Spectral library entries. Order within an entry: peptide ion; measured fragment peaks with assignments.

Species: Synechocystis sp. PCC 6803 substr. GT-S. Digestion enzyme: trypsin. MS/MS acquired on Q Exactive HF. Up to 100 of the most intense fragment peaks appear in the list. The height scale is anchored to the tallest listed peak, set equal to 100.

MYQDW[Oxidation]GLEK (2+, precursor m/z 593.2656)
mass:83.022; height:3
mass:84.045; height:2; ion:Imm-E-H2O
mass:86.097; height:7; ion:Imm-L/I
mass:91.058; height:15
mass:92.017; height:1
mass:101.071; height:13; ion:Imm-Q
mass:101.986; height:1
mass:104.053; height:21; ion:Imm-M
mass:114.920; height:1
mass:136.076; height:12; ion:Imm-Y
mass:147.112; height:2; ion:y1
mass:157.133; height:2
mass:167.055; height:10
mass:171.873; height:1
mass:175.118; height:2
mass:178.053; height:2
mass:178.816; height:1
mass:181.098; height:2
mass:193.096; height:2
mass:210.025; height:5
mass:222.094; height:9
mass:226.081; height:1
mass:227.066; height:2
mass:234.123; height:2
mass:239.095; height:19
mass:240.093; height:1
mass:242.091; height:2
mass:244.092; height:11
mass:258.144; height:2; ion:y2-H2O
mass:267.116; height:49; ion:a2
mass:268.976; height:2
mass:269.116; height:2
mass:276.154; height:2; ion:y2
mass:285.009; height:17
mass:292.128; height:2
mass:295.111; height:14; ion:b2
mass:299.060; height:16
mass:303.019; height:3
mass:355.069; height:100
mass:355.172; height:2
mass:357.066; height:8
mass:373.078; height:10
mass:390.129; height:3
mass:407.153; height:6; ion:int YQD
mass:415.033; height:2
mass:418.716; height:2
mass:418.995; height:7
mass:419.992; height:2
mass:423.170; height:2; ion:b3
mass:446.260; height:2; ion:y4
mass:474.100; height:1
mass:484.214; height:2
mass:502.228; height:4; ion:int W[Oxidation]GLE
mass:538.195; height:6; ion:b4
mass:552.779; height:3
mass:583.779; height:3
mass:584.272; height:2
mass:584.774; height:3
mass:586.309; height:2
mass:595.319; height:1
mass:612.306; height:2
mass:617.338; height:2
mass:630.324; height:41; ion:y5-H2O
mass:648.332; height:7; ion:y5
mass:701.356; height:3
mass:762.800; height:2
mass:763.366; height:13; ion:y6
mass:873.414; height:2; ion:y7-H2O
mass:874.393; height:11; ion:y7-NH3
mass:891.420; height:14; ion:y7
mass:969.916; height:2
mass:1054.468; height:3
Conf.: 90%

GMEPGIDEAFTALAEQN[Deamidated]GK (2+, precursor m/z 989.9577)
mass:136.075; height:2
mass:143.117; height:1
mass:155.082; height:5; ion:int PG
mass:159.091; height:1
mass:161.074; height:8; ion:a2
mass:172.108; height:2
mass:185.165; height:6
mass:189.069; height:10; ion:b2
mass:204.134; height:6; ion:y2
mass:210.025; height:6
mass:213.159; height:3
mass:227.103; height:1; ion:int EP
mass:233.128; height:5
mass:240.170; height:2
mass:261.122; height:3
mass:268.164; height:5; ion:int PGI
mass:318.112; height:4; ion:b3
mass:319.160; height:6; ion:y3
mass:351.203; height:4
mass:379.197; height:1
mass:383.192; height:16; ion:int PGID
mass:386.175; height:1
mass:389.181; height:8
mass:430.194; height:3; ion:y4-NH3
mass:436.221; height:3
mass:447.220; height:7; ion:y4
mass:472.181; height:2; ion:b5
mass:494.224; height:4
mass:512.233; height:7; ion:int PGIDE
mass:557.274; height:5; ion:a6
mass:558.258; height:3; ion:y5-H2O
mass:565.263; height:1
mass:576.262; height:10; ion:y5
mass:583.275; height:6; ion:int PGIDEA
mass:585.270; height:11; ion:b6
mass:614.742; height:3
mass:623.267; height:1
mass:647.298; height:19; ion:y6
mass:694.303; height:1
mass:730.343; height:4
mass:760.385; height:12; ion:y7
mass:784.439; height:2
mass:813.388; height:3
mass:822.396; height:6; ion:y16-H2O^2+
mass:830.343; height:1
mass:831.405; height:100
mass:884.415; height:1
mass:895.936; height:1; ion:y17^2+
mass:896.424; height:3
mass:900.380; height:3; ion:b9
mass:902.417; height:1
mass:903.437; height:1
mass:932.470; height:17; ion:y9
mass:971.427; height:6
mass:981.459; height:3
mass:1015.515; height:3
mass:1034.332; height:1
mass:1047.425; height:1
mass:1079.535; height:21; ion:y10
mass:1081.553; height:4
mass:1111.534; height:1
mass:1117.538; height:1
mass:1117.866; height:1
mass:1150.575; height:13; ion:y11
mass:1171.232; height:1
mass:1171.550; height:3
mass:1197.915; height:1
mass:1198.235; height:2
mass:1198.570; height:2
mass:1198.908; height:3
mass:1203.588; height:4
mass:1203.910; height:10
mass:1204.242; height:14
mass:1204.577; height:10
mass:1215.607; height:1
mass:1216.590; height:1
mass:1228.472; height:1
mass:1261.606; height:1; ion:y12-H2O
mass:1262.610; height:1; ion:y12-H2O isotope
mass:1279.620; height:12; ion:y12
mass:1332.623; height:1; ion:b13
mass:1333.619; height:1; ion:b13 isotope
mass:1394.646; height:28; ion:y13
mass:1404.162; height:1
mass:1404.660; height:4
mass:1458.669; height:2
mass:1461.675; height:3
mass:1507.744; height:3; ion:y14
mass:1518.748; height:1
mass:1561.230; height:3
mass:1561.739; height:6
mass:1564.745; height:5; ion:y15
mass:1566.765; height:1
mass:1611.265; height:4
mass:1661.802; height:15; ion:y16
mass:1674.786; height:1
mass:1676.275; height:1
mass:1805.348; height:1
Conf.: 99%

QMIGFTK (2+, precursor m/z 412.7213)
mass:60.056; height:2
mass:70.066; height:25
mass:72.081; height:34
mass:73.766; height:2
mass:74.061; height:11; ion:Imm-T
mass:84.045; height:4; ion:Imm-Q-NH3
mass:84.081; height:13; ion:Imm-K-NH3
mass:85.088; height:2
mass:86.097; height:100; ion:Imm-L/I
mass:88.040; height:2
mass:101.071; height:16; ion:a1
mass:102.056; height:2
mass:104.053; height:61; ion:Imm-M
mass:110.072; height:9
mass:116.070; height:2
mass:120.081; height:25; ion:Imm-F
mass:128.108; height:2
mass:129.066; height:15
mass:129.102; height:14; ion:y1-H2O
mass:130.086; height:4; ion:y1-NH3
mass:136.075; height:16
mass:143.118; height:8; ion:int IG-CO
mass:147.113; height:17; ion:y1
mass:157.133; height:3
mass:159.092; height:2
mass:170.060; height:3
mass:171.112; height:4; ion:int IG
mass:173.128; height:37
mass:175.119; height:18
mass:183.112; height:3
mass:183.149; height:4
mass:185.129; height:4
mass:189.069; height:2
mass:199.180; height:8
mass:201.123; height:10
mass:215.084; height:3
mass:217.137; height:12; ion:int MI-CO
mass:223.110; height:3
mass:227.176; height:2
mass:233.093; height:2
mass:240.639; height:2
mass:244.165; height:25
mass:245.132; height:2; ion:int MI
mass:248.160; height:13; ion:y2
mass:249.123; height:2; ion:int FT
mass:249.934; height:2
mass:251.103; height:27
mass:260.107; height:13; ion:b2
mass:260.197; height:5
mass:260.476; height:2
mass:260.502; height:2
mass:279.095; height:2
mass:288.203; height:3
mass:328.699; height:2
mass:344.975; height:5
mass:349.193; height:2
mass:363.222; height:2
mass:375.203; height:2
mass:395.228; height:2; ion:y3
mass:415.036; height:10
mass:447.304; height:2
mass:451.266; height:3
mass:452.250; height:34; ion:y4
mass:472.285; height:2
mass:481.605; height:3
mass:540.651; height:2
mass:547.324; height:3; ion:y5-H2O
mass:565.334; height:31; ion:y5
mass:600.407; height:9
mass:623.321; height:11
mass:643.407; height:3
mass:696.373; height:9; ion:y6
mass:712.498; height:3
mass:753.397; height:16
Conf.: 99%